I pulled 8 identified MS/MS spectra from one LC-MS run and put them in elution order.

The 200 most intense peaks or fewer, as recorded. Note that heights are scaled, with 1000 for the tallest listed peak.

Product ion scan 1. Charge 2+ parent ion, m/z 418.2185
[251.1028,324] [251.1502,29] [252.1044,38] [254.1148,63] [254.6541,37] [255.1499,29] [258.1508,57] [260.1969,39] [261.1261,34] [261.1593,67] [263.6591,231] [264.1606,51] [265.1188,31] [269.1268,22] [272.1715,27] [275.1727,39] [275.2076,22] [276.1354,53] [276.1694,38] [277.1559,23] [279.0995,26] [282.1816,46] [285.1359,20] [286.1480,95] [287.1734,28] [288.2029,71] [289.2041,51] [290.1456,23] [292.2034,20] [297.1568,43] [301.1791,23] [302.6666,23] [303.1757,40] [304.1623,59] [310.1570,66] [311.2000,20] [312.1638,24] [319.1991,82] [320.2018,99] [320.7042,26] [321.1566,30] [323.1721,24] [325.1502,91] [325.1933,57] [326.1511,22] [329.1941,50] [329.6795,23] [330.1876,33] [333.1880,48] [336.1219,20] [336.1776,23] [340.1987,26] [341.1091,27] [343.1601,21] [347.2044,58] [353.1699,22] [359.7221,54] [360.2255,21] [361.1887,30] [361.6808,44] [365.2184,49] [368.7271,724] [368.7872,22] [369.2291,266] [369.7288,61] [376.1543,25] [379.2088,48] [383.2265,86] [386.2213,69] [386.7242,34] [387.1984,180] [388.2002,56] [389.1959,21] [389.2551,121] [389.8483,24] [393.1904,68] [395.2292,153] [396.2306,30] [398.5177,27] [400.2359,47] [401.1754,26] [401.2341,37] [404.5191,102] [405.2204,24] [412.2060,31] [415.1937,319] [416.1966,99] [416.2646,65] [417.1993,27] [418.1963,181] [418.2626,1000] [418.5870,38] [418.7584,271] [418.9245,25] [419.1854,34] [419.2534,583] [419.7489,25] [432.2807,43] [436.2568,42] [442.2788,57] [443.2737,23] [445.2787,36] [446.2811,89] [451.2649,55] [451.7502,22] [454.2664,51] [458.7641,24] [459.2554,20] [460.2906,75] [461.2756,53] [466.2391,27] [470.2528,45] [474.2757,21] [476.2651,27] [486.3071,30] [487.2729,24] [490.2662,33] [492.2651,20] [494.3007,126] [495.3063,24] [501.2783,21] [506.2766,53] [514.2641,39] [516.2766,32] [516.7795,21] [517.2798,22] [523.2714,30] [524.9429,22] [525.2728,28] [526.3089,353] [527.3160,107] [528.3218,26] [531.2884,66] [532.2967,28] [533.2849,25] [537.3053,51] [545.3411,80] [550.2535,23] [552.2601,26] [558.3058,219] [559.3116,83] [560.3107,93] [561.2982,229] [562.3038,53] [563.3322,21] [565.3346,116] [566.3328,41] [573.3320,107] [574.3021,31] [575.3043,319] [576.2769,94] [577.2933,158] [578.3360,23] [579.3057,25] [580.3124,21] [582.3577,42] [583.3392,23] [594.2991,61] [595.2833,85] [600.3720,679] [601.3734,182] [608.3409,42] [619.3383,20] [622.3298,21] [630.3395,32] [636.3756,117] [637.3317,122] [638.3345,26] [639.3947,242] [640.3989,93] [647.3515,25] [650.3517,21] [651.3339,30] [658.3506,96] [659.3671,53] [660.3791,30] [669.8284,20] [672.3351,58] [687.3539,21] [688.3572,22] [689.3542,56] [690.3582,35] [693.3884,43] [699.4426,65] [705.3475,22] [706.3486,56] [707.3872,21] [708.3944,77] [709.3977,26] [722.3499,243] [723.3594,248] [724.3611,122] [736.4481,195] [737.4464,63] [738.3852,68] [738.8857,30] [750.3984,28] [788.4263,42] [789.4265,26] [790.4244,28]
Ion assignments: y2+ (276.17); y3+ (347.20); y4+ (460.29); y5+ (575.30); y6+ (722.35); y6++ (361.68); b2+ (261.13); b3+ (376.15); y3-H2O+ (329.19); y4-H2O+ (442.28); y6-CH4SO+ (658.35); y6-CH4SO++ (329.68); y6-NH3++ (353.17); p-CH4SO++ (386.22); p-CH4SO++ isotope (386.72)
ID: IM[+15.9949]DLATR - 90%
Likely interfering peptide: HVPALTAK [z=2] - y3+ (319.20); y4+ (432.28); y6+ (600.37); y7+ (699.44)

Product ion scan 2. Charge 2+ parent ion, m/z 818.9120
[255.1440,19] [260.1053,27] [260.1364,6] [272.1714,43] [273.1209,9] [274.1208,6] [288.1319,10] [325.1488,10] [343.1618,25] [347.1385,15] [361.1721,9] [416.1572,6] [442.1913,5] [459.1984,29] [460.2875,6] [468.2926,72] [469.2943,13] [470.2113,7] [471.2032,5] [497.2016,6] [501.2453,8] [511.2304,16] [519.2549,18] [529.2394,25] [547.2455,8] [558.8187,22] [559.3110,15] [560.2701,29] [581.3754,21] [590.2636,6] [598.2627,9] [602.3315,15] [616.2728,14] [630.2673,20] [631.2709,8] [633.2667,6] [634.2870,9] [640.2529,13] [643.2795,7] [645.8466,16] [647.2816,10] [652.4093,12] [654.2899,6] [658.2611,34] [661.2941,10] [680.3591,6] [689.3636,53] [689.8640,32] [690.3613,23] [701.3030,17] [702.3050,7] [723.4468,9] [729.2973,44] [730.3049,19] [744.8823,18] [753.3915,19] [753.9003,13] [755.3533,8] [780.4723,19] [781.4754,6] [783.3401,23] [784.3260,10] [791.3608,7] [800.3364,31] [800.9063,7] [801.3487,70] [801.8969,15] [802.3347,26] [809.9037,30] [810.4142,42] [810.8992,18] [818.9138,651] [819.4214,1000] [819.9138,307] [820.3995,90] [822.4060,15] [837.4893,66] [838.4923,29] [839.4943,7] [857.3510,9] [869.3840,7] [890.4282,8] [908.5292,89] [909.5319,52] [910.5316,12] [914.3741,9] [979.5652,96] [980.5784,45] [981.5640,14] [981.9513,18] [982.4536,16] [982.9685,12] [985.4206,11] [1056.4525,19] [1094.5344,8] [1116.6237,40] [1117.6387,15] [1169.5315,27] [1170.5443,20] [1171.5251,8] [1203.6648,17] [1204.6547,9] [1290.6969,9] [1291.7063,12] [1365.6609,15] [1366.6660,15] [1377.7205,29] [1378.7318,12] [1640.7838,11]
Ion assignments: y2+ (272.17); y4+ (468.29); y5+ (581.38); y6+ (652.41); y7+ (723.45); y8+ (780.47); y9+ (837.49); y10+ (908.53); y11+ (979.57); y12+ (1116.62); y12++ (558.82); y13+ (1203.66); y13++ (602.33); y14+ (1290.70); y14++ (645.85); y15+ (1377.72); y15++ (689.36); y16++ (753.39); b2+ (260.11); b3+ (347.14); b6+ (658.26); b7+ (729.30); b8+ (800.34); b9+ (857.35); b10+ (914.37); b11+ (985.42); b12+ (1056.45); b13+ (1169.53); b15+ (1365.66); y2-NH3+ (255.14); y15-H2O++ (680.36); y16-NH3++ (744.88); b4-H2O+ (416.16); b6-H2O+ (640.25); a6+ (630.27); a7+ (701.30); p-H2O++ (809.90); p++ (818.91); y4+ isotope (469.29); a6+ isotope (631.27); y15++ isotope (689.86); y15++ 2nd isotope (690.36); a7+ isotope (702.31); b7+ isotope (730.30); y8+ isotope (781.48); p++ isotope (819.42); y9+ isotope (838.49); y9+ 2nd isotope (839.49); y10+ isotope (909.53); y10+ 2nd isotope (910.53); b13+ isotope (1170.54); y14+ isotope (1291.71); b15+ isotope (1366.67); y15+ isotope (1378.73)
ID: MQSSSHAAGGAALPVPR - 99%

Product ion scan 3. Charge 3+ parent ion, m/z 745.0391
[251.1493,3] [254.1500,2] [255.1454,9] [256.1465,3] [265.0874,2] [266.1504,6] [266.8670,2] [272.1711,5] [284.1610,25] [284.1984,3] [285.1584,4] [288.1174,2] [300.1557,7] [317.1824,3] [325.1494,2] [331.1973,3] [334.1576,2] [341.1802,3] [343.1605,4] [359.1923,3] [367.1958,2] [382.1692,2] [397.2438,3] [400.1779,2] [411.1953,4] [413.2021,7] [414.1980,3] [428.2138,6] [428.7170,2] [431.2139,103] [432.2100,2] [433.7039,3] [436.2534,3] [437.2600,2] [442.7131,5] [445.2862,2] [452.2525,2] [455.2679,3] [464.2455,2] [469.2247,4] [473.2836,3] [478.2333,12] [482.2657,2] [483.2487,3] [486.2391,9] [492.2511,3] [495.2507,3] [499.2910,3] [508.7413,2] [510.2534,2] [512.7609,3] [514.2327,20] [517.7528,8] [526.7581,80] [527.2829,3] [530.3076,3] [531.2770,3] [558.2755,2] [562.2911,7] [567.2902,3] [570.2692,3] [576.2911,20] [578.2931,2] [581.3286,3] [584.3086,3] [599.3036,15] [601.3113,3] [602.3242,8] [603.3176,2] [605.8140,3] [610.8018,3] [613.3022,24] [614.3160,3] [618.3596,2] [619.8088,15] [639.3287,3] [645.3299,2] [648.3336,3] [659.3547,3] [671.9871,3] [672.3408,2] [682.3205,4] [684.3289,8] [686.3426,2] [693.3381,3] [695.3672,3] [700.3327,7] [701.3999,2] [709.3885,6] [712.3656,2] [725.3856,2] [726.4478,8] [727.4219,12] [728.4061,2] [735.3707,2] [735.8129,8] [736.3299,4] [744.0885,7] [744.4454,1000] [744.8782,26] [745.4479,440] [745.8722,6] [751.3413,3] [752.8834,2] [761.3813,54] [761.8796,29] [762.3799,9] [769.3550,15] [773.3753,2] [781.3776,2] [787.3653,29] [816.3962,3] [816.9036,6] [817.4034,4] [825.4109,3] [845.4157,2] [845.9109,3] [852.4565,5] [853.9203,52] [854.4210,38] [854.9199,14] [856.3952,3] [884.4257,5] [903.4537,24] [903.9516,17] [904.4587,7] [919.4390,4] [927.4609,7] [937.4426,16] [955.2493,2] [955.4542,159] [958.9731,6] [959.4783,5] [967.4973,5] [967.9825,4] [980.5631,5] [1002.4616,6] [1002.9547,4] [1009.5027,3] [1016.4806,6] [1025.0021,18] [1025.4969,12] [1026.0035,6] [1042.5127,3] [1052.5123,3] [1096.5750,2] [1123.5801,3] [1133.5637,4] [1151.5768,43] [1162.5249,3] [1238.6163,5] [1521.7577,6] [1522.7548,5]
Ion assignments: y5+ (618.36); y7+ (852.46); y8+ (980.56); y11++ (648.33); y13+ (1521.76); y13++ (761.38); y14++ (825.41); y15++ (853.92); y16++ (903.45); y17+++ (645.33); y18++ (1025.00); b3+ (300.16); b4+ (428.21); b5+ (527.28); b6+ (584.31); b7+ (712.37); y8-NH3++ (482.27); y11-H2O++ (639.33); y14-NH3++ (816.90); y15-NH3++ (845.42); y17-NH3++ (958.97); y18-NH3++ (1016.48); b5-NH3+ (510.25); a5+ (499.29); int(QVG) (285.16); int(DQV) (343.16); int(DKSF) (478.23); y13++ isotope (761.88); y13++ 2nd isotope (762.38); y14-NH3++ isotope (817.40); y15-NH3++ isotope (845.91); y15++ isotope (854.42); y15++ 2nd isotope (854.92); y16++ isotope (903.95); y16++ 2nd isotope (904.46); y17-NH3++ isotope (959.48); y18++ isotope (1025.50); y18++ 2nd isotope (1026.00); y13+ isotope (1522.75)
ID: ALDQVGQPEEADKSFSEVKR - 90%

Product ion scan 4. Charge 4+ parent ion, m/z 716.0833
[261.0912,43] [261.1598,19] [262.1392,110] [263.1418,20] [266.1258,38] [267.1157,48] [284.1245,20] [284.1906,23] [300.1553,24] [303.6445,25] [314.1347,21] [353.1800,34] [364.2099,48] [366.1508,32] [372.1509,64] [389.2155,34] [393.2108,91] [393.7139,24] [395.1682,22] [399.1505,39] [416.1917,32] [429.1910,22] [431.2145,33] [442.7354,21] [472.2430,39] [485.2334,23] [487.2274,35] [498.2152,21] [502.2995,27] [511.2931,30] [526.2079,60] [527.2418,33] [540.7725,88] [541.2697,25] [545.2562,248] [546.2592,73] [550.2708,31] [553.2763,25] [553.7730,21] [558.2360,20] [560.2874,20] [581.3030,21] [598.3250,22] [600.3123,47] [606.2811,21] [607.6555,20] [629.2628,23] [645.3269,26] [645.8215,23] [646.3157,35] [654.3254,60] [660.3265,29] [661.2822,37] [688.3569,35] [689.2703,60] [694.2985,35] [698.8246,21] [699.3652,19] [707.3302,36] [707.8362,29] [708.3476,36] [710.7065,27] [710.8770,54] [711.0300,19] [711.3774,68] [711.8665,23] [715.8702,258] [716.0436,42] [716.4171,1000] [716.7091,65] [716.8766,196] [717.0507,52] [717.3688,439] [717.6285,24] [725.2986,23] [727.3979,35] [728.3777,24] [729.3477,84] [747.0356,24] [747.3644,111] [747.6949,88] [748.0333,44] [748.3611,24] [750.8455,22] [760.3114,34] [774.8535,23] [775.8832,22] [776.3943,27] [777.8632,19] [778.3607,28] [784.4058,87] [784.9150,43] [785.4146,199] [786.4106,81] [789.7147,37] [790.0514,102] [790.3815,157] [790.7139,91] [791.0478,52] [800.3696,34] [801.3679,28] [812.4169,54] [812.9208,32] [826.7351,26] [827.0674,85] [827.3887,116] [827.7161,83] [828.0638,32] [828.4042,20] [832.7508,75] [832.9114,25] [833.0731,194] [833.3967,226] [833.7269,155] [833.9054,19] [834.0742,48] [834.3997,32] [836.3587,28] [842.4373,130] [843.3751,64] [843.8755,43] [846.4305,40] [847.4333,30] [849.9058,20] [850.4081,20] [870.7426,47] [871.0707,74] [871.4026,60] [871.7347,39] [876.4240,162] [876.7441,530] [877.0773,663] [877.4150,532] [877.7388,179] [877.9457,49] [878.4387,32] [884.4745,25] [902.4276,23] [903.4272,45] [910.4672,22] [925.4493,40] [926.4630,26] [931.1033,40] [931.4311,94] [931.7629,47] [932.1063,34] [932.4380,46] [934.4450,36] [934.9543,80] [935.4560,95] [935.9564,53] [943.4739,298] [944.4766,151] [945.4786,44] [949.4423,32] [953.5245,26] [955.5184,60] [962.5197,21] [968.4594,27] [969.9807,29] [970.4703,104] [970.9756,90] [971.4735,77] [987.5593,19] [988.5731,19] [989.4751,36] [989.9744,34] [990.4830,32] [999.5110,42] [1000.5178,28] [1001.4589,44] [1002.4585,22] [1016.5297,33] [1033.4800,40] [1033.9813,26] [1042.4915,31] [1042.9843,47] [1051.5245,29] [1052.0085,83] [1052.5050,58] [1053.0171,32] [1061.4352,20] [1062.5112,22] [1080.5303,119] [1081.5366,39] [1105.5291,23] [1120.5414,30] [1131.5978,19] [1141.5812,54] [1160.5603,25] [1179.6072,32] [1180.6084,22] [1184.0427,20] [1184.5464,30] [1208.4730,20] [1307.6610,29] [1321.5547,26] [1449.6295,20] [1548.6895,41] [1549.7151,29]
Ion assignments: y2+ (262.14); y5+ (545.26); y8+ (846.43); y9+ (943.47); y9++ (472.24); y10+ (1080.53); y10++ (540.77); y11+ (1179.61); y12+ (1307.66); y12++ (654.33); y13++ (710.88); y14++ (784.41); y17++ (934.45); y18++ (969.98); y19++ (1051.52); y20+++ (747.04); y22+++ (789.71); y24+++ (876.42); b3+ (366.15); b7+ (760.31); y5-H2O+ (527.24); y9-H2O+ (925.45); y10-H2O+ (1062.51); y11-H2O++ (581.30); y12-H2O++ (645.33); y14-NH3++ (775.88); y19-H2O++ (1042.49); y19-NH3++ (1042.98); int(GAH) (266.13); int(PGE) (284.12); int(ANGE) (372.15); int(EGAH) (395.17); int(PGED) (399.15); int(GAHY) (429.19); y2+ isotope (263.14); y10++ isotope (541.27); y5+ isotope (546.26); y13++ isotope (711.38); y22+++ isotope (790.05); y22+++ 2nd isotope (790.38); y22+++ 3rd isotope (790.71); y8+ isotope (847.43); y9+ isotope (944.48); y9+ 2nd isotope (945.48); y10+ isotope (1081.54); y11+ isotope (1180.61)
ID: AYMEGAHYANGEFIQVHPTSIPGEDK - 99%

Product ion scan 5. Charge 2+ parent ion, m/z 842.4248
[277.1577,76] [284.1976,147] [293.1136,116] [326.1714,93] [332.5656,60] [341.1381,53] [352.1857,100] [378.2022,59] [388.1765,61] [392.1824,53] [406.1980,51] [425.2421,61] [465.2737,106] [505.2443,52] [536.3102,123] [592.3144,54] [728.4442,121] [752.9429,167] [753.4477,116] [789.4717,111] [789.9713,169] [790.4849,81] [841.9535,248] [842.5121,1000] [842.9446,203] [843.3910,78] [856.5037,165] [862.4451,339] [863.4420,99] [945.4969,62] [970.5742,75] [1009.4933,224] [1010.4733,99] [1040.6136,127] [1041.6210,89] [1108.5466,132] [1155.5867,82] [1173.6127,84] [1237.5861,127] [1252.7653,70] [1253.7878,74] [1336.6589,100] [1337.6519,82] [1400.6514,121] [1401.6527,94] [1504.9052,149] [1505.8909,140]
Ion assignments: y7+ (862.45); y8+ (1009.49); y8++ (505.24); y9+ (1108.55); y10+ (1237.59); y11+ (1400.65); b3+ (284.20); y11-CH4SO+ (1336.66); int(YEV) (392.18); int(IYE) (406.20); y7+ isotope (863.44); y11-CH4SO+ isotope (1337.65); y11+ isotope (1401.65)
ID: VAIYEVM[+15.9949]PFWDGLK - 90%

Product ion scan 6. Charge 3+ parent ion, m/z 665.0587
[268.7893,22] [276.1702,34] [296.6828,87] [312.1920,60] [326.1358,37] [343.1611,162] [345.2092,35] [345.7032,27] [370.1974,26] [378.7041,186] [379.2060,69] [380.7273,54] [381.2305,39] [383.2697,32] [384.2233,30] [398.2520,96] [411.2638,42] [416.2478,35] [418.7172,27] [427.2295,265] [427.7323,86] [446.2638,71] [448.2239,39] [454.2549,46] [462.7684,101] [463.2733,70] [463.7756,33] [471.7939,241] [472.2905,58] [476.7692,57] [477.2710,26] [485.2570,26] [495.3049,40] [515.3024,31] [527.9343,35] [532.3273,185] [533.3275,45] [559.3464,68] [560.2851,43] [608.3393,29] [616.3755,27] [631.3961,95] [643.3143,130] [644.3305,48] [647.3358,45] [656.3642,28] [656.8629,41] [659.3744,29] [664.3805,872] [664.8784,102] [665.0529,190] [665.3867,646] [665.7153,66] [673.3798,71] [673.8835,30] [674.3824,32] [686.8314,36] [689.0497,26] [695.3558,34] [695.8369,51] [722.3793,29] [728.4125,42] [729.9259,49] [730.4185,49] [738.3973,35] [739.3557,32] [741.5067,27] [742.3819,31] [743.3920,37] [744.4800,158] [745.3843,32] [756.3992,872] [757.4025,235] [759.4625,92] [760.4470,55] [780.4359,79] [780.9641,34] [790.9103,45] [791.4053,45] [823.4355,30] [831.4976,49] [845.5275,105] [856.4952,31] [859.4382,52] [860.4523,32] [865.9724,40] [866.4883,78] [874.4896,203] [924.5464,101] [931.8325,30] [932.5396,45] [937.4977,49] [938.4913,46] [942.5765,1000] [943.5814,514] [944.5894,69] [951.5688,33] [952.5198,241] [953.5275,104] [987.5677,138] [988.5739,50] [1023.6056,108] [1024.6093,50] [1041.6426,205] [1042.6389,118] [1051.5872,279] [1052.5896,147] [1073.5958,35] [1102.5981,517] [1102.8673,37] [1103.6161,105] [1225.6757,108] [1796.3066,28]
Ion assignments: y4+ (532.33); y5+ (631.40); y6+ (744.48); y7+ (845.53); y8+ (942.58); y8++ (471.79); y9+ (1041.64); b7+ (756.40); b7++ (378.70); b8++ (427.23); b9+ (952.52); b9++ (476.77); b10+ (1051.59); y4-NH3+ (515.30); b7-H2O+ (738.40); b7-NH3++ (370.20); b8-NH3++ (418.72); b13-NH3++ (673.38); p-NH3+++ (659.37); int(PTL) (312.19); int(VPTL) (411.26); b7++ isotope (379.21); b8++ isotope (427.73); b9++ isotope (477.27); y4+ isotope (533.33); b13-NH3++ isotope (673.88); b13-NH3++ 2nd isotope (674.38); b7+ isotope (757.40); y8+ isotope (943.58); y8+ 2nd isotope (944.59); b9+ isotope (953.53); y9+ isotope (1042.64); b10+ isotope (1052.59)
ID: VRVSEANPVVPTLVPLFR - 90%
Likely interfering peptide: NLDLDSIIAEVK [z=2] - b3+ (343.16); y4+ (446.26); y5+ (559.35); y7+ (759.46); y8+ (874.49); y9+ (987.57); y10+ (1102.60)

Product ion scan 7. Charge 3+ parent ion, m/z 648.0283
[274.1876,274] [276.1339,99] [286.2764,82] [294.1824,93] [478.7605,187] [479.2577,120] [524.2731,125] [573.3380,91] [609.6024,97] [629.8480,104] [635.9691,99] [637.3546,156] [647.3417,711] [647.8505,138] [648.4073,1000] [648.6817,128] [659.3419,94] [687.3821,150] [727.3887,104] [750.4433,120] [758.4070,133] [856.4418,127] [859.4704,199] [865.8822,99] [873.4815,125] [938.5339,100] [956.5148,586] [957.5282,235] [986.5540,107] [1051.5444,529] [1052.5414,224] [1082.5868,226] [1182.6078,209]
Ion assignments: y2+ (274.19); y5+ (573.34); y6+ (687.38); y7+ (758.41); y8+ (859.47); y9+ (956.51); y9++ (478.76); b9+ (873.48); b10+ (986.55); b9-NH3+ (856.44); int(FQ) (276.13); y9++ isotope (479.26)
ID: TGVGLGIFQLPTANALDVR - 90%
Likely interfering peptide: IMDWLITEFK [z=2] - y2+ (294.18); y4+ (524.27); y5+ (637.35); y6+ (750.44); y8+ (1051.54)

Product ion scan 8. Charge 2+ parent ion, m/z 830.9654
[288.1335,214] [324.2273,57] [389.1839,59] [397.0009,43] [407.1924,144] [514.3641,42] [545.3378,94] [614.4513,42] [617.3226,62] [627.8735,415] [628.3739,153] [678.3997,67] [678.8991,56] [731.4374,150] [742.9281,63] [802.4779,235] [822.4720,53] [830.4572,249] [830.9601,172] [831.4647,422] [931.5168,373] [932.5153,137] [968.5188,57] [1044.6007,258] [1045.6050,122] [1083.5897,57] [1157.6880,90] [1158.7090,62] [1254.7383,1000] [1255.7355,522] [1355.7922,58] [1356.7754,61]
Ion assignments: y5+ (545.34); y7+ (731.44); y8+ (802.48); y9+ (931.52); y10+ (1044.60); y11+ (1157.69); y12+ (1254.74); y12++ (627.87); y13+ (1355.79); y13++ (678.40); b4+ (407.19); b6+ (617.32); y14-H2O++ (742.93); b3-H2O+ (288.13); b4-H2O+ (389.18); p++ (830.96); int(PLL) (324.23); y12++ isotope (628.37); y13++ isotope (678.90); y9+ isotope (932.52); y10+ isotope (1045.61); y12+ isotope (1255.74)
ID: ASFTPLLEASVASVLR - 99%

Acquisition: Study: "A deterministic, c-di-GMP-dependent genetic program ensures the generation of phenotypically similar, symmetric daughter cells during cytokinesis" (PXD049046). The sample was obtained from Myxococcus xanthus. Recorded for this sample: material: cells; treatment: biotin 100 µM and cephalexin 35 µg/ml; time: 4 h; medium: 1% CTT liquid medium; extract: streptavidin enrichment of biotinylated proteins, on-bead tryptic digest. Enzyme used for proteolysis: trypsin. Acquisition details: instrument Orbitrap Exploris 480, fragmentation HCD.